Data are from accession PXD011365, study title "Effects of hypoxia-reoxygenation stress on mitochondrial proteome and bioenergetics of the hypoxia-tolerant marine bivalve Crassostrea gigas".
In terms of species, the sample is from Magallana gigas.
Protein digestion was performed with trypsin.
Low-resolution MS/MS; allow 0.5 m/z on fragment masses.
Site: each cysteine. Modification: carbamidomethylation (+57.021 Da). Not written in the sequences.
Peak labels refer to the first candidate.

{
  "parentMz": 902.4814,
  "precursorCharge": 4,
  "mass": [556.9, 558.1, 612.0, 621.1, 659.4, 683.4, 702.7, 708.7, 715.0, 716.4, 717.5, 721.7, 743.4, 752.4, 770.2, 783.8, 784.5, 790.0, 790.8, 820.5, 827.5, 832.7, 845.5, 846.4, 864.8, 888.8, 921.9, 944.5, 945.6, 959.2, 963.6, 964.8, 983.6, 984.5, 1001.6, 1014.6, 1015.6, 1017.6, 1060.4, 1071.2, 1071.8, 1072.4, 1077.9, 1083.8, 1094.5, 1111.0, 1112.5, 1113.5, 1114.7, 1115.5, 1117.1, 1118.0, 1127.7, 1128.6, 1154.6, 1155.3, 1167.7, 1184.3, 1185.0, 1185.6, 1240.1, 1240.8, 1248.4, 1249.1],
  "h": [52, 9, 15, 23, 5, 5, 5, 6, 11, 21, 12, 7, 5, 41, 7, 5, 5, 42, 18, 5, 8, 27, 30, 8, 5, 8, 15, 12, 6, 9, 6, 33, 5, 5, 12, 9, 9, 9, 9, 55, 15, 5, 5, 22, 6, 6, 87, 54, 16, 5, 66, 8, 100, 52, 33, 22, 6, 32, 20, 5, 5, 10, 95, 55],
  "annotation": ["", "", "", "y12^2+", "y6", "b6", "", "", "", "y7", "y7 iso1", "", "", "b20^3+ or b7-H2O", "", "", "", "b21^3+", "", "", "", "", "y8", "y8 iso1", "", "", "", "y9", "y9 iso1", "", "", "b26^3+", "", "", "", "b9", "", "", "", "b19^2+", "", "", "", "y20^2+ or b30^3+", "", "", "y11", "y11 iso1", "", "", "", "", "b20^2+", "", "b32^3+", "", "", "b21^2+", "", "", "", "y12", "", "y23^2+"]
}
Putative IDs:
#1 YVIHVASPFPTQTPKEESELIQPAVEGTQAVLK	99%
Elemental formula: C164H260N40O51; Calculated monoisotopic mass: 3605.8981 Da; Intensity explained: 53%; Observed mass: 3605.896 Da